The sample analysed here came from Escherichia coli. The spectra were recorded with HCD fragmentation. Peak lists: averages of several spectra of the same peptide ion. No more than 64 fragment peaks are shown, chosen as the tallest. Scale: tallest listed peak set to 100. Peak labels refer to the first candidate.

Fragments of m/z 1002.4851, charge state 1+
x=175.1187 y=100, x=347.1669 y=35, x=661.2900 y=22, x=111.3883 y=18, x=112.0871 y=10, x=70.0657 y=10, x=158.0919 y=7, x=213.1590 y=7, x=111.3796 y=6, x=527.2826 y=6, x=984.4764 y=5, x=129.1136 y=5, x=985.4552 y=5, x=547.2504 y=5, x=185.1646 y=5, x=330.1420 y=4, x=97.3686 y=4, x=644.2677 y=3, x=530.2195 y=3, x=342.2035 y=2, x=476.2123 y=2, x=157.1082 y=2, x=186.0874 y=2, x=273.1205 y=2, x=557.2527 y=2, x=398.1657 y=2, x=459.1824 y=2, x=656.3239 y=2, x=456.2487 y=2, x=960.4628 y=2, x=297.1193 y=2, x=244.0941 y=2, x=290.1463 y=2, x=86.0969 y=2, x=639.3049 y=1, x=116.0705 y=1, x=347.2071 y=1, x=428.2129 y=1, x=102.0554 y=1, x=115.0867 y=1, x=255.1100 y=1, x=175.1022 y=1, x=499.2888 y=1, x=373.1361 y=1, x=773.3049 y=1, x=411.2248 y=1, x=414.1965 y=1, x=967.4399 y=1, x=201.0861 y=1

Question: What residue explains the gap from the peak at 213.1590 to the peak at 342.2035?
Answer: Gap 129.0445: glutamate (E), residue mass 129.0426.

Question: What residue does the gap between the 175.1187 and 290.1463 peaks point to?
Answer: The gap comes to 115.0276. The residue that fits is aspartate (D), residue mass 115.0269.

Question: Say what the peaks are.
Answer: 175.12: y1 +R | 290.15: y2 +D | 347.17: y3 +G | 476.21: y4 +E | 547.25: y5 +A | 661.29: y6 +N | 213.16: b2 +VL | 342.20: b3 +E | 456.25: b4 +N | 527.28: b5 +A | 656.32: b6 +E | 157.11: y1-H2O | 459.18: y4-NH3 | 530.22: y5-NH3 | 644.27: y6-NH3 | 773.30: y7-NH3 | 639.30: b6-NH3 | 185.16: a2 | 499.29: a5 | 984.48: parent-H2O | 985.46: parent-NH3 | 158.09: internal-NA-CO | 186.09: internal-NA | 201.09: internal-AE | 244.09: internal-EN | 373.14: internal-AEGD | 428.21: internal-LENA | 86.10: imm(L/I) | 102.06: imm(E) | 112.09: imm(R-NH3) | 129.11: imm(R)

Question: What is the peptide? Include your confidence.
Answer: VLENAEGDR
Chance of being right: 99%